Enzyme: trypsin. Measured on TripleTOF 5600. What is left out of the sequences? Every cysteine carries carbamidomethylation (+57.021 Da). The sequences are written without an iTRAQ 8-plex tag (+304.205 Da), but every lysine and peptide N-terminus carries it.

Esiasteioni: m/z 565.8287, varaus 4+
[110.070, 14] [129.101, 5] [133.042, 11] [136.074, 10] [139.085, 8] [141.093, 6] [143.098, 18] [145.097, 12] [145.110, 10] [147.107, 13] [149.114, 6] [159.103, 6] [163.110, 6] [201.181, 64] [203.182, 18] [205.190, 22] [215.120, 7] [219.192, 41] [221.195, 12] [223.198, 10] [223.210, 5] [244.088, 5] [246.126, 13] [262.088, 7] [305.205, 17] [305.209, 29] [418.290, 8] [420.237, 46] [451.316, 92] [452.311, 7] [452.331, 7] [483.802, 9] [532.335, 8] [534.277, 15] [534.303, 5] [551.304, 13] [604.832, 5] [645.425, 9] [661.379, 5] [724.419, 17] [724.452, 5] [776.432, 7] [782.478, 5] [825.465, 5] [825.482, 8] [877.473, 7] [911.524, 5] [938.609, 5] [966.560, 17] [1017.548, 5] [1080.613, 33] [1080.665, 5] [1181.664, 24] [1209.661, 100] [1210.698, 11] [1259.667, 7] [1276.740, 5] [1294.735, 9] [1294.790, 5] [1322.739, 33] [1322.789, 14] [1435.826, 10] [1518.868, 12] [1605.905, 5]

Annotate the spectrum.
- y(1), 451.32
- y(3), 724.42
- y(4), 825.48
- y(8), 1294.74
- b(1), 420.24
- b(2), 534.28
- b(3), 966.56
- b(3)^2, 483.80
- b(4), 1080.61
- b(5), 1209.66
- b(6), 1322.74
- b(7), 1435.83
- b(8)-H2O, 1518.87
- a(5), 1181.66
- imm. C(cam), 133.04
- intact tag, 305.21

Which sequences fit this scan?
1) DNKNELLTCIK: very strong, 99%

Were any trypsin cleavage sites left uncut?
Cleavage was missed after K3, for a total of 1.